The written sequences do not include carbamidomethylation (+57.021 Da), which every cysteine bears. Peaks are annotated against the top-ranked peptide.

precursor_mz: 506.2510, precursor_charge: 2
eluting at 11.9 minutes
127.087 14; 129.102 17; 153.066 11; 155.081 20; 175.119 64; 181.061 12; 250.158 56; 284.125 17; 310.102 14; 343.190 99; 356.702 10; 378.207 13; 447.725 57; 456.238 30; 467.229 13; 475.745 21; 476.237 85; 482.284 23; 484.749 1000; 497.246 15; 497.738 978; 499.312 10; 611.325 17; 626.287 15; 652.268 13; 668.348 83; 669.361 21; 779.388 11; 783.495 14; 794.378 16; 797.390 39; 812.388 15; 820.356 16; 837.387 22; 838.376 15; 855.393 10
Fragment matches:
y1 +R: 175.119
y4 +RPA: 499.312
y4++: 250.158
y6++ +GE: 343.190
y8++ +PE: 456.238
b8: 837.387
y4-NH3: 482.284
y5-NH3: 611.325
y6-NH3: 668.348
y7-NH3: 797.390
y8-NH3++: 447.725
b6-NH3: 652.268
b8-NH3: 820.356
p-H2O++: 497.246
p-NH3++: 497.738
int(PEG): 284.125
Best match: (+43.01)-GPEGERPAR (prob. 85%)
PTMs: carbamylation on the N-terminus | Error: -1.9 ppm | Explained intensity: 53% | Bonds covered: 4 of 8

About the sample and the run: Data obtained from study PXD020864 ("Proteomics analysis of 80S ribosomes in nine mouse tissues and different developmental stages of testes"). Sample from Mus musculus. Sample details: material: liver; time: adult; extract: 80S ribosome (monosome) proteins. Protein cleavage by trypsin. The instrument in this experiment was Orbitrap Fusion Lumos; ions were fragmented by HCD.